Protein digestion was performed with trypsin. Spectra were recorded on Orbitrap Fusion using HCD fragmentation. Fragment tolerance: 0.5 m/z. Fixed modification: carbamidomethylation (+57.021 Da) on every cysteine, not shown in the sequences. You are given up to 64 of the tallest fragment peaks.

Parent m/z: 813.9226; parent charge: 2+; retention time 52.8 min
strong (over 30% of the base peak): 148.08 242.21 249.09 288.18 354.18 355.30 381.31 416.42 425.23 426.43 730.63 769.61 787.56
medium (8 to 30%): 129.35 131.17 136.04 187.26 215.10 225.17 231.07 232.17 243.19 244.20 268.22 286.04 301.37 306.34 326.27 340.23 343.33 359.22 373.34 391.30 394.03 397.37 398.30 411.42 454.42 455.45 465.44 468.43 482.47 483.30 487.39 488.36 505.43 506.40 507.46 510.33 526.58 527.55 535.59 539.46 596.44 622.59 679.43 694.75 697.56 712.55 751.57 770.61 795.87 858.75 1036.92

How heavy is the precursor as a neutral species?
1625.831 Da. Working: subtract the proton mass 1.00728 from the m/z, then multiply by 2.

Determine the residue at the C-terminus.
E (glutamate).

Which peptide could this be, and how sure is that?
1. LQLATLEAGPGAAGAGTE, probability 99%

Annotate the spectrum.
{"242.21": "b_2", "249.09": "y_2", "148.08": "y_1", "730.63": "y_9", "769.61": "b_7", "355.30": "b_3", "787.56": "y_10", "426.43": "b_4", "359.22": "y_4-H2O", "487.39": "y_6-H2O", "505.43": "y_6", "225.17": "b_2-NH3", "510.33": "b_5-NH3", "622.59": "b_6-H2O", "770.61": "b_7 isotope", "751.57": "b_7-H2O", "306.34": "y_3"}

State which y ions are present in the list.
y1, y2, y3, y6, y9 and y10.

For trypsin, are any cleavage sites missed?
Zero.